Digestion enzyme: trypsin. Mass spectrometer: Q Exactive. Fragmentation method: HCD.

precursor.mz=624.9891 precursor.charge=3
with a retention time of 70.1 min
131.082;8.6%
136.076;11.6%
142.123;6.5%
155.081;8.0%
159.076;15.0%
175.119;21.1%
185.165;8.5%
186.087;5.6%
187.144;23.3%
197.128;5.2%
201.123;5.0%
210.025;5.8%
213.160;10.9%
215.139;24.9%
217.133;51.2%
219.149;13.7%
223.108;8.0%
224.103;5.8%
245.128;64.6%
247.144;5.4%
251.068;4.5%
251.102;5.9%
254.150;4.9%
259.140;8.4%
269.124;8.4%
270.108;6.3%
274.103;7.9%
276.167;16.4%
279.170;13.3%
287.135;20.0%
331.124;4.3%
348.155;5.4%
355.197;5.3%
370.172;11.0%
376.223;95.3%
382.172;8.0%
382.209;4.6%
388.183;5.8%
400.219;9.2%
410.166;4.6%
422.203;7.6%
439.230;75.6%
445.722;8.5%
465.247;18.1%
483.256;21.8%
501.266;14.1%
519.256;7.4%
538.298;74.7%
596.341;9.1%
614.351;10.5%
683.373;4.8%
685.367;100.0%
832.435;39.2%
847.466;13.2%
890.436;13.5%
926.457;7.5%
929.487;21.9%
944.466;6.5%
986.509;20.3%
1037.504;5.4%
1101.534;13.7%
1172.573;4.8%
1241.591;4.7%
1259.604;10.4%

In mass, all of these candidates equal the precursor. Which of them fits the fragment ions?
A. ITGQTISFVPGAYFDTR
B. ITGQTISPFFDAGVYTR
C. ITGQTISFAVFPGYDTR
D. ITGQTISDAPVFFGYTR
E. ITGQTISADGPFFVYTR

Option E. Ion types: b and y; matched: 8 for A, 10 for B, 8 for C, 10 for D and 17 for E.

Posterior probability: 99%
Annotated peaks:
  131.08 int TG-CO
  136.08 imm(Y)
  155.08 int GP
  159.08 int TG
  175.12 y1
  186.09 int GQ
  187.14 a2
  197.13 b2-H2O
  201.12 int IS
  215.14 b2
  217.13 int PF-CO
  219.15 int FV-CO
  245.13 int PF
  247.14 int FV
  254.15 b3-H2O
  259.14 y2-NH3
  269.12 int TGQ-H2O
  270.11 int DGP
  274.10 int SAD
  276.17 y2
  287.14 int TGQ
  331.12 int SADG
  382.21 b4-H2O
  388.18 int TGQT
  400.22 b4
  422.20 y3-NH3
  439.23 y3
  465.25 y7++
  483.26 b5-H2O
  501.27 b5
  538.30 y4
  596.34 b6-H2O
  614.35 b6
  683.37 b7-H2O
  685.37 y5
  832.44 y6
  926.46 b10-H2O
  929.49 y7
  944.47 b10
  986.51 y8
  1101.53 y9
  1172.57 y10
  1241.59 y11-H2O
  1259.60 y11